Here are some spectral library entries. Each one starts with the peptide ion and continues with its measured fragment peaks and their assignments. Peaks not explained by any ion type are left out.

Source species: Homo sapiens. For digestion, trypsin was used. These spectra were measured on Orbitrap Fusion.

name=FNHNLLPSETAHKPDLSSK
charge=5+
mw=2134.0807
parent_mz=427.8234
No.	Peak m/z	relative abundance	Ion
1	110.0714	0.78	Imm-H
2	120.0809	0.66	Imm-F
3	129.1024	0.71	y1-H2O
4	130.0865	0.30	y1-NH3
5	147.1131	0.32	y1
6	157.0975	0.17	internal-PS-CO
7	185.0927	0.21	internal-PS
8	213.0878	0.17	internal-PD
9	234.1448	0.18	y2
10	252.1097	0.34	internal-NH
11	266.1624	0.28	internal-HK
12	321.1787	0.22	y3
13	399.1802	0.19	b3
14	434.2641	0.29	y4
15	456.2540	0.15	y8^2
16	466.2468	0.20	y13^3
17	479.2383	0.17	internal-NHNL
18	496.1989	0.17	b4-NH3
19	513.2248	0.40	b4
20	542.3001	0.16	y10^2
21	626.3106	0.53	b5
22	628.3301	0.15	y6-H2O
23	646.3459	1.00	y6
24	650.3344	0.24	y12^2
25	774.4428	0.21	y7
26	785.4015	0.26	b14-NH3^2
Estimated probability: 0.99

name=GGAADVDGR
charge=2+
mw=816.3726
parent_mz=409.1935
No.	Peak m/z	relative abundance	Ion
1	115.0504	0.12	b2
2	115.0868	0.14	internal-AA-CO
3	129.0662	0.07	internal-GA
4	143.0817	0.10	internal-AA
5	158.0929	0.09	a3
6	175.1194	0.12	y1
7	186.0879	0.54	b3
8	232.1413	1.00	y2
9	258.1098	0.13	internal-AAD
10	330.1427	0.08	y3-NH3
11	347.1696	0.27	y3
12	387.1537	0.14	internal-DVDG
13	446.2394	0.50	y4
14	561.2673	0.87	y5
15	632.3057	0.58	y6
16	703.3454	0.10	y7
Estimated probability: 0.99

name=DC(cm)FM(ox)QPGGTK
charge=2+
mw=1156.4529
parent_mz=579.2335
No.	Peak m/z	relative abundance	Ion
1	120.0809	0.60	Imm-F
2	129.1026	0.41	y1-H2O
3	130.0866	0.17	y1-NH3
4	147.1128	0.32	y1
5	248.1621	0.19	y2
6	249.0553	0.53	a2
7	277.0508	0.47	b2
8	424.1247	0.17	b3
9	459.2598	1.00	y5
10	569.3135	0.16	y6-H2O
11	570.2935	0.48	y6-NH3
12	587.3178	0.33	y6
13	670.3564	0.17	y7-CH4SO
14	734.3560	0.40	y7
15	817.4297	0.17	y8-CH4SO
16	881.4266	0.24	y8
Estimated probability: 0.99

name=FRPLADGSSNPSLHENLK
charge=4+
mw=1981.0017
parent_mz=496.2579
No.	Peak m/z	relative abundance	Ion
1	120.0810	1.00	Imm-F
2	129.1024	0.72	y1-H2O
3	130.0868	0.24	y1-NH3
4	147.1131	0.57	y1
5	214.1201	0.26	y5^3
6	287.1520	0.37	b2-NH3
7	293.1813	0.21	b5^2
8	304.1797	0.27	b2
9	469.2630	0.79	y8^2
10	486.3224	0.16	a4
11	503.2841	0.16	y4
12	514.3156	0.39	b4
13	557.3599	0.18	a5
14	585.3538	0.38	b5
15	640.3508	0.32	y5
16	678.3208	0.46	internal-PSLHEN
17	700.3911	0.20	b6
18	757.4001	0.21	b7
19	937.5203	0.45	y8
Estimated probability: 0.99